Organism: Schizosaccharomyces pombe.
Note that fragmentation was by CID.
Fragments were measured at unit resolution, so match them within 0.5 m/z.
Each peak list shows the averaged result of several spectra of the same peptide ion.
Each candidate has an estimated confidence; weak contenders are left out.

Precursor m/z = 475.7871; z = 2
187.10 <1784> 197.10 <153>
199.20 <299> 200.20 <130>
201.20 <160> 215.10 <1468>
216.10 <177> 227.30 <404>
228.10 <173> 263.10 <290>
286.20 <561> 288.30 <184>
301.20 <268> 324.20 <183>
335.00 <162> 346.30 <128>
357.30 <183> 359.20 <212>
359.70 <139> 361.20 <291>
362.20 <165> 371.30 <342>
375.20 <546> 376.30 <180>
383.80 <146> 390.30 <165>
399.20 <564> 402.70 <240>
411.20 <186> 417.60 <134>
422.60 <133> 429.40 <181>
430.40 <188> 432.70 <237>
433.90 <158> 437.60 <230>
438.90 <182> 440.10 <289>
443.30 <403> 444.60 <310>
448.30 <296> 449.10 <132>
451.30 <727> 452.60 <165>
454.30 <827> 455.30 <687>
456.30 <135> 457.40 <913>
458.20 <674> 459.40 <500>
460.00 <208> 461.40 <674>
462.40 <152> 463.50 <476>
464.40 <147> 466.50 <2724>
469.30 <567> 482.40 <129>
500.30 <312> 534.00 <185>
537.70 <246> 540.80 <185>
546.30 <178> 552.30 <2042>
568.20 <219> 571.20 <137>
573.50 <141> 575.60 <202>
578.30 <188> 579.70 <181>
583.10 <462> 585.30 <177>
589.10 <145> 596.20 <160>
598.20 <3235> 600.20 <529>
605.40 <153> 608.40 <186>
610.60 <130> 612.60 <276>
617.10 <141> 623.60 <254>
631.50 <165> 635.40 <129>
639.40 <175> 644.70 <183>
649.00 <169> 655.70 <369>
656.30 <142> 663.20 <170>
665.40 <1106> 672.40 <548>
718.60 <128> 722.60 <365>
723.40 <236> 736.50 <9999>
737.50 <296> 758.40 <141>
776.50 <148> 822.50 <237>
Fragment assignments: {"y3 +YLR": 451.30, "y4 +T": 552.30, "y5 +I": 665.40, "y6 +A": 736.50, "b2 +TI": 215.10, "b3 +A": 286.20, "b4 +I": 399.20, "b5 +T": 500.30, "a2": 187.10, "a4": 371.30, "precursor-H2O^2": 466.50, "y6 13C": 737.50}
Match: TIAITYLR
Match probability: 99%
PTMs: none
Molecular formula: C44H75N11O12
Bonds covered: 4 of 7
Protein: Charged multivesicular body protein 7 (cmp7, O94730)
Position in protein: 290-297
Organism: Schizosaccharomyces pombe